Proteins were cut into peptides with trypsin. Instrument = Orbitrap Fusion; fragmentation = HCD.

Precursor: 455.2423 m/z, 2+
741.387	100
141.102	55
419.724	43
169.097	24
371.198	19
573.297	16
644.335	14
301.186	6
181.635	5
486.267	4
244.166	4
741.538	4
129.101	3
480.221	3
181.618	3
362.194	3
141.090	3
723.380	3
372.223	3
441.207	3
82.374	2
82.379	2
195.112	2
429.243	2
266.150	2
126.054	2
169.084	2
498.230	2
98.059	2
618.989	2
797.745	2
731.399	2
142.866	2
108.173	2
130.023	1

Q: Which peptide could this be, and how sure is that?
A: APPASGGAGPK (confidence 99%)

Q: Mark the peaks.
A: {"y1-H2O": 129.101, "a2": 141.102, "b2": 169.097, "PP internal": 195.112, "y2": 244.166, "b3": 266.150, "y3": 301.186, "y9-H2O++": 362.194, "y9++": 371.198, "y4": 372.223, "y10++": 419.724, "y5": 429.243, "PASGGA internal": 441.207, "y6": 486.267, "y7": 573.297, "y8": 644.335, "y9-H2O": 723.380, "y9": 741.387}

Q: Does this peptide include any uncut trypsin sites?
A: There are none.

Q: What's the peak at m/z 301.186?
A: mz=301.186; ion=y3; description=the last 3 residues (GPK), charge 1+

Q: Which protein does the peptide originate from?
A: Heat shock 70 kDa protein 1 (HSP70-1, P22953), residues 636 to 646 (not unique: other genes encoding it, 2).

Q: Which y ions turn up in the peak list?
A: y2, y3, y4, y5, y6, y7, y8, y9 and y10.